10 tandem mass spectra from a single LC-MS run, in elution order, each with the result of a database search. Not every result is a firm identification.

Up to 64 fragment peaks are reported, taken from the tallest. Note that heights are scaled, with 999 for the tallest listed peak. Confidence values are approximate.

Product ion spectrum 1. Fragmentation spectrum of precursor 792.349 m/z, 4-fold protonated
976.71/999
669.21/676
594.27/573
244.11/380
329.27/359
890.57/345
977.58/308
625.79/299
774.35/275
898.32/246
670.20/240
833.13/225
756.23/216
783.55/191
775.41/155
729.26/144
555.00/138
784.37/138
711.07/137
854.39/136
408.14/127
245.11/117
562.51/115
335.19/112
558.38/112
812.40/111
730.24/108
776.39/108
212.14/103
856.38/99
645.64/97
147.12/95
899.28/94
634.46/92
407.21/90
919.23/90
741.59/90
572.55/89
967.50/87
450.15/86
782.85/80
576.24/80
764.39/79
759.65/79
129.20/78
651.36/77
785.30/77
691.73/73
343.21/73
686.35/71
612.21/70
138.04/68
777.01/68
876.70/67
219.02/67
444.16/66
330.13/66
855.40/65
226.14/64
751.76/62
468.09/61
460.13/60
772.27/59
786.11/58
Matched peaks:
976.71	b19++
669.21	y6+
594.27	b17+++
329.27	y3+ or b3+
890.57	b17++
898.32	y8+
670.20	y6+ isotope
833.13	b16++
756.23	y20+++
711.07	b14++
899.28	y8+ isotope
919.23	b18++
967.50	b19-H2O++
686.35	b8+
444.16	y4+
Shortlist:
1. SGR[Dimethyl]GGSGVQSSRFEEDDGDVAM[Oxidation]NDPQDGPR (toss-up, 50%)
2. SGRGGSGVQSSR[Dimethyl]FEEDDGDVAM[Oxidation]NDPQDGPR (long shot, 30%)
Same sequence; the site is what is uncertain.

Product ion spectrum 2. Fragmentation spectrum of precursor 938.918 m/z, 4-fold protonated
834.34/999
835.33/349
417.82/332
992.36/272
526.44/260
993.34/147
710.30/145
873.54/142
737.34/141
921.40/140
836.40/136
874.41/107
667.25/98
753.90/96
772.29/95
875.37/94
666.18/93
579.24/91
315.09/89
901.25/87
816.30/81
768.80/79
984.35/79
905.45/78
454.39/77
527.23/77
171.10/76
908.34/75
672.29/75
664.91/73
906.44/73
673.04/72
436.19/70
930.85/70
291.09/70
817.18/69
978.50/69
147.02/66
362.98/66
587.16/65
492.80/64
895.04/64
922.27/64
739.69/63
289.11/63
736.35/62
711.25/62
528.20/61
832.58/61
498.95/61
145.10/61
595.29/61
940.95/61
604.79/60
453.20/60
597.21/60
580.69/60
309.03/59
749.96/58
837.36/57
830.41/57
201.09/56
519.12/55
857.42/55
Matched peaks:
834.34	y8+
835.33	y8+ isotope
417.82	y8++
992.36	y10+
993.34	y10+ isotope
737.34	y7+
753.90	b13++
666.18	y6+
579.24	y5+
315.09	b3+
816.30	y8-H2O+
768.80	y15++
984.35	b9+
905.45	y9+
453.20	y9++
Shortlist:
1. NEASATHC[Carbamidomethyl]IAC[Carbamidomethyl]QYPNKQNQPTSC[Carbamidomethyl]VSAPASSETSR picked at isotope +1 (very likely, 85%)
Explained intensity: 44%

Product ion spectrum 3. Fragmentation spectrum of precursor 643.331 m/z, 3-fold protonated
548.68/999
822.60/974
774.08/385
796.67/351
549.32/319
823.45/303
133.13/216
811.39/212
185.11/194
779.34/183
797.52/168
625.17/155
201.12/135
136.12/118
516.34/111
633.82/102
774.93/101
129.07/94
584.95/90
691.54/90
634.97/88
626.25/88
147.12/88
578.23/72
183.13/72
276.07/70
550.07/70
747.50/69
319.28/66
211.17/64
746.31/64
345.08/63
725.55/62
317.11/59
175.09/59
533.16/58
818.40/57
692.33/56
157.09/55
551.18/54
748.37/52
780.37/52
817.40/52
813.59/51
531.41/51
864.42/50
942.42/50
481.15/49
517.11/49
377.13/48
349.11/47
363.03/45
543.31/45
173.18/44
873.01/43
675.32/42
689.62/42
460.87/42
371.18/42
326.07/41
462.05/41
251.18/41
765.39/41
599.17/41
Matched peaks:
548.68	y16+++
822.60	y16++
774.08	y15++
549.32	b6+
185.11	b2+
516.34	y15+++
746.31	y7+
725.55	y14++
175.09	y1+
817.40	y8+
675.32	y6+
Shortlist:
1. LAVPPASSEEEAAGSKVER picked at isotope +1 (near certain, 99%)
Explained intensity: 42%

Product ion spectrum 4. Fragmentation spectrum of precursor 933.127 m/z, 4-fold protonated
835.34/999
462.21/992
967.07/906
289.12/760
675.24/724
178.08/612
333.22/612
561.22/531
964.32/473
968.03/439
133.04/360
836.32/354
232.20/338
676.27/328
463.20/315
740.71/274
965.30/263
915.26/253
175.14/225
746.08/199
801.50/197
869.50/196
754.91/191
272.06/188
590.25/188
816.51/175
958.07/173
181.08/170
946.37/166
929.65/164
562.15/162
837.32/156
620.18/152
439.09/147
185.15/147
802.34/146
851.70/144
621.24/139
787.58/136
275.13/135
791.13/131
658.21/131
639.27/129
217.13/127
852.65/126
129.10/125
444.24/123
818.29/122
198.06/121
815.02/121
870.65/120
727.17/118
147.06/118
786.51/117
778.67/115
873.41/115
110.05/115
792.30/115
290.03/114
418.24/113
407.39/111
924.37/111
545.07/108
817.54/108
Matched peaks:
835.34	y7+
462.21	y4+
289.12	b2+
675.24	y6+
333.22	y3+
561.22	y5+
964.32	y8+
133.04	a1+
836.32	y7+ isotope
232.20	y2+
676.27	y6+ isotope
463.20	y4+ isotope
965.30	y8+ isotope
175.14	y1+
801.50	b14++
754.91	y14++
272.06	b2-NH3+
590.25	b5+
946.37	y8-H2O+
562.15	y5+ isotope
444.24	y4-H2O+
818.29	y7-NH3+
110.05	imm(H)
418.24	y7++
Shortlist:
1. C[Carbamidomethyl]QPGFHSLTEAGC[Carbamidomethyl]RPC[Carbamidomethyl]SC[Carbamidomethyl]DPSGSTDEC[Carbamidomethyl]NVETGR picked at isotope +1 (very likely, 90%)
Explained intensity: 55%

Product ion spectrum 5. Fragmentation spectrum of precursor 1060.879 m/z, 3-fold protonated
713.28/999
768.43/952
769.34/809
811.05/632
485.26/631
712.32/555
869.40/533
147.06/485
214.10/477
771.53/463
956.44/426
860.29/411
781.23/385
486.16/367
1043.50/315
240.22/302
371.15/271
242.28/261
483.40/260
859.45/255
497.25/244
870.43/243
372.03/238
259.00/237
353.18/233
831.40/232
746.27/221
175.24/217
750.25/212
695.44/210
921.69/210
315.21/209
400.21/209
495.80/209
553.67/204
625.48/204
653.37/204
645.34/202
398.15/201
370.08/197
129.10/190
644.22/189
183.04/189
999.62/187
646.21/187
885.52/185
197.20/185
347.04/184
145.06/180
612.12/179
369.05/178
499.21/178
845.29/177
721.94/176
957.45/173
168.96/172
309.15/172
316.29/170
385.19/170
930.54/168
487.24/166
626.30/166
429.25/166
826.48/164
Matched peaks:
768.43	y8+
485.26	y5+
869.40	y9+
214.10	a2+
771.53	y16++
956.44	y10+
1043.50	y11+
371.15	b3+
870.43	y9+ isotope
353.18	b3-H2O+
653.37	y7-H2O+
885.52	b7+
957.45	y10+ isotope
826.48	y18-H2O++
Shortlist:
1. QLEEEQKQKPTGIGAPAAC[Carbamidomethyl]VSSTPSVPAAAR picked at isotope +2 (very likely, 90%)
Explained intensity: 29%

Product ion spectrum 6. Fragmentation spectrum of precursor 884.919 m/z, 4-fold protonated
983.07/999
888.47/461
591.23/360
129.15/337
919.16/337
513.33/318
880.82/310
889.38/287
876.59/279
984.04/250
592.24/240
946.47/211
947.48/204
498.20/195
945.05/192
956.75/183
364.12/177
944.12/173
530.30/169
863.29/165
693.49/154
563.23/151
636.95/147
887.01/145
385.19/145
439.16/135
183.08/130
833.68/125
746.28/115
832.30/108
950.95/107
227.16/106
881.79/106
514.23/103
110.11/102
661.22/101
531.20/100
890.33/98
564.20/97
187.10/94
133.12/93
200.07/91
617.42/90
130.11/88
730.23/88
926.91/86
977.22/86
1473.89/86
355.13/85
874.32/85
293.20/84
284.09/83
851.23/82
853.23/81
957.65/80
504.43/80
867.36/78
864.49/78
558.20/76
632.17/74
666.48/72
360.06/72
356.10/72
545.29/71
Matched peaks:
888.47	y9+
591.23	b5+
513.33	y10++
889.38	y9+ isotope
944.12	y17++
530.30	y5+
563.23	a5+ or y11++
110.11	imm(H)
730.23	y7+
874.32	b8+
504.43	y10-H2O++
666.48	y18-H2O+++
Shortlist:
1. KYEAVPADASSSSEVKGEMWC[Carbamidomethyl]VVHGTSLPGNSR picked at isotope +1 (very likely, 85%)
Explained intensity: 23%

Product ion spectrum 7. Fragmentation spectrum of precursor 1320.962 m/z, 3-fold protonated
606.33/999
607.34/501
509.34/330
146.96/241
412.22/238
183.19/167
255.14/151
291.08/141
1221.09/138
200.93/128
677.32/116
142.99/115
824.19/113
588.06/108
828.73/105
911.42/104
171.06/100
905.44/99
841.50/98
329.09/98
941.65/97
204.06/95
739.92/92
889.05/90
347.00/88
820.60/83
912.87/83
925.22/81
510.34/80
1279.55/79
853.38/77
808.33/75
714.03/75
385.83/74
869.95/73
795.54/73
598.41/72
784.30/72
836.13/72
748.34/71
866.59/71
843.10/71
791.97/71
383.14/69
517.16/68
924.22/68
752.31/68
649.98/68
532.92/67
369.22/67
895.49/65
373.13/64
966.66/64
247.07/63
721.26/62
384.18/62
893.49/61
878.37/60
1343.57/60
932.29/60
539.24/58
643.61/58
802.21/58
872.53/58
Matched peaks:
606.33	y6+
607.34	y6+ isotope
509.34	y5+
146.96	y1+
412.22	y4+
255.14	y5++
677.32	y7+
142.99	a2+
911.42	y9+
171.06	b2+
510.34	y5+ isotope
752.31	b7+
893.49	y9-H2O+
Shortlist:
1. GLEPPEEEKNPYKEVYTDM[Oxidation]WVEPEAAAYAPPPPAK picked at isotope +2 (toss-up, 55%)
2. GLEPPEEEKNP[Oxidation]YKEVYTDMWVEPEAAAYAPPPPAK picked at isotope +2 (long shot, 20%)
3. GLEP[Oxidation]PEEEKNPYKEVYTDMWVEPEAAAYAPPPPAK picked at isotope +2 (long shot, 5%)
4. GLEPP[Oxidation]EEEKNPYKEVYTDMWVEPEAAAYAPPPPAK picked at isotope +2 (long shot, 5%)
Same sequence; the site is what is uncertain.

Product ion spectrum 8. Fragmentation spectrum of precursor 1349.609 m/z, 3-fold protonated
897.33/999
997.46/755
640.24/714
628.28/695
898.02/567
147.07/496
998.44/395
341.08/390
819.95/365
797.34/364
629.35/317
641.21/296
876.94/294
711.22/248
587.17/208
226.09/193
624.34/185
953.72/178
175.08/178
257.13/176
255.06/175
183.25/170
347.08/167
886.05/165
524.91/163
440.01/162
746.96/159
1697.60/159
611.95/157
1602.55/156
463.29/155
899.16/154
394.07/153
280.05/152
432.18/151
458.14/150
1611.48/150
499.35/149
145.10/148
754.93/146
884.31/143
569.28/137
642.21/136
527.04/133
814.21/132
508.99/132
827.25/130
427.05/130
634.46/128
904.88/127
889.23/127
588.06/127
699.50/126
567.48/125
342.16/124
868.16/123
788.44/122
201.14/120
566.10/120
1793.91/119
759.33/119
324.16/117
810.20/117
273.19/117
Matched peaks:
897.33	y17++
997.46	y9+
640.24	b6+
628.28	y5+
998.44	y9+ isotope
629.35	y5+ isotope
641.21	b6+ isotope
711.22	b7+
175.08	y1+
394.07	b4-H2O+
432.18	y3+
499.35	y9++
527.04	b5+
1793.91	y17+
Shortlist:
1. ADPQDLADPQDRGDSQDMPSLPGTSDEPIPSGQPVC[Carbamidomethyl]PR picked at isotope +1 (very likely, 85%)
Explained intensity: 37%

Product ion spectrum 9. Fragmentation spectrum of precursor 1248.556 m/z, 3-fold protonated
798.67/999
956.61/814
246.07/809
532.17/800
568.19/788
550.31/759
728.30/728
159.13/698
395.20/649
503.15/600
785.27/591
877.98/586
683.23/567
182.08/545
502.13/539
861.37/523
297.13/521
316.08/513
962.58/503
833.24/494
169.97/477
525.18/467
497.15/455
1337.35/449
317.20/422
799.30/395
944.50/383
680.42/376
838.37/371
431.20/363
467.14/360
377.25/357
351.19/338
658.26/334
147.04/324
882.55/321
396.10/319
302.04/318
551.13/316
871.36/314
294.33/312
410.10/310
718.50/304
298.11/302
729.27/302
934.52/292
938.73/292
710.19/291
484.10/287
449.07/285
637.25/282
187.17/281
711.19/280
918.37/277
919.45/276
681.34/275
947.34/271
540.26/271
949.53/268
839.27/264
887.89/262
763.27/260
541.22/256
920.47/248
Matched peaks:
246.07	b2+
728.30	b8+
159.13	imm(W)
503.15	b5+
785.27	b9+
877.98	y16++
683.23	y5+
182.08	y1+
297.13	y2+
497.15	y4+
1337.35	y25++
729.27	b8+ isotope
710.19	b8-H2O+
Shortlist:
1. NMAGEPGAGPSTPPVTPPSQDGQKEAGGLSEDWEADY picked at isotope +1 (very likely, 90%)
Explained intensity: 26%

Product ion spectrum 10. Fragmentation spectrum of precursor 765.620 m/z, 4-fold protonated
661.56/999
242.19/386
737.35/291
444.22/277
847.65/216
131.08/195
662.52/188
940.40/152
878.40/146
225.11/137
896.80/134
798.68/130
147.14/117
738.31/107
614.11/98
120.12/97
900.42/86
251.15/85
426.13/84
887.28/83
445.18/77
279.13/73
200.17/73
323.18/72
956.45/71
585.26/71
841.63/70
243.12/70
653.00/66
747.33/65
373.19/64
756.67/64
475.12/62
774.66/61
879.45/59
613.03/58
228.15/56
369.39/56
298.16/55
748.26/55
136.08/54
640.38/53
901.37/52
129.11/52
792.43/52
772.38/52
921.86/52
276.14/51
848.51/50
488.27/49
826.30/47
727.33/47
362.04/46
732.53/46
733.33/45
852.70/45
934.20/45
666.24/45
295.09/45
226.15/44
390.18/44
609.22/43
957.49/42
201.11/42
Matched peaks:
661.56	y12++
242.19	b2+
737.35	y7+
444.22	y4+
847.65	y22+++
940.40	y24+++
225.11	b2-NH3+
798.68	y21+++
147.14	y1+
120.12	imm(F)
900.42	y8+
426.13	y4-H2O+
445.18	y4+ isotope
373.19	b3+
136.08	imm(Y)
640.38	y6+
901.37	y8+ isotope
129.11	y1-H2O+
276.14	y2+
Shortlist:
1. LQMFFANN[Deamidated]HDQEFDPPKVYPPVPAEK (toss-up, 40%)
2. LQMFFAN[Deamidated]NHDQEFDPPKVYPPVPAEK (long shot, 35%)
3. LQMFFANNHDQ[Deamidated]EFDPPKVYPPVPAEK (long shot, 15%)
Same sequence; the site is what is uncertain.

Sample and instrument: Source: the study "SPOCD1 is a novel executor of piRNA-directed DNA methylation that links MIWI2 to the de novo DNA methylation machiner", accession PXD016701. The sample was taken from Mus musculus. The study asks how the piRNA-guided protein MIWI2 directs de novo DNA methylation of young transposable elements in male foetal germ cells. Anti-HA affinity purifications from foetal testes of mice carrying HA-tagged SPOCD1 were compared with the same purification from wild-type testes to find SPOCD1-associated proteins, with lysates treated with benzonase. E16.5 foetal testes (50 per replicate) lysed hypotonically, benzonase-treated, anti-HA magnetic bead IP, Rapigest elution, trypsin digestion, STAGE-tip desalting; nanoLC (50 cm EasySpray) on Orbitrap Fusion Lumos, label-free DDA. The sample: material: foetal testis; time: embryonic day 16.5; genotype: Spocd1 HA-tagged (Spocd1HA/+); treatment: benzonase; extract: anti-HA immunoprecipitation. The proteins had been digested by trypsin. Fragmentation by HCD; spectra measured on Orbitrap Fusion Lumos. Low-resolution MS/MS; allow 0.5 m/z on fragment masses.